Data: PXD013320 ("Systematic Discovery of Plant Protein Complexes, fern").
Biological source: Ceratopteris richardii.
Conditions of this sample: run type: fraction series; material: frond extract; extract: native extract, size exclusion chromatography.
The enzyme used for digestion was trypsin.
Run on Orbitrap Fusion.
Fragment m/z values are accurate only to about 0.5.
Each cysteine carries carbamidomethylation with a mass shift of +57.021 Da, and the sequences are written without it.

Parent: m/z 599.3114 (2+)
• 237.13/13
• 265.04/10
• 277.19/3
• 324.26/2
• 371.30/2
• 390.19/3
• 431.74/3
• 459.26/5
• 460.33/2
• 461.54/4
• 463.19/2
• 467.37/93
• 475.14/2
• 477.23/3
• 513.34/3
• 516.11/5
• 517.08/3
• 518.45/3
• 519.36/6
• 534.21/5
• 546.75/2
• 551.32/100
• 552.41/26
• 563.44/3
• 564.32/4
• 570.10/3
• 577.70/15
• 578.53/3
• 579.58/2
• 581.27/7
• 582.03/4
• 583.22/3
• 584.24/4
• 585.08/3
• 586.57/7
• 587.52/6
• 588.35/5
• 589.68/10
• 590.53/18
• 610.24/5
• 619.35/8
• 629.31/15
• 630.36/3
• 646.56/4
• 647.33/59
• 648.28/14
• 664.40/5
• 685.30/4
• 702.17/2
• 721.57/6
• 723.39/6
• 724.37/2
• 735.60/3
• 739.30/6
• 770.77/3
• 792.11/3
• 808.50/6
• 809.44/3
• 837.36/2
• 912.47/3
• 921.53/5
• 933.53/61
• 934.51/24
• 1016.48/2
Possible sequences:
  TYPILFDNSK | 0.90
Intensity explained: 37%
Backbone bonds with an ion: 4 of 9
Protein: Uncharacterized protein (KP509_30G051600, A0A8T2R2D8)
Residues: 77-86
Taxon: Ceratopteris richardii
Residues the ladder does not order: T1-Y2, P3-I4, D7-K10
Fragment ions: 237.13 [a2]; 265.04 [b2]; 463.19 [y4]; 467.37 [y8++]; 588.35 [b5]; 590.53 [prec-H2O++]; 610.24 [y5]; 723.39 [y6]; 724.37 [y6 isotope]; 933.53 [y8]; 934.51 [y8 isotope]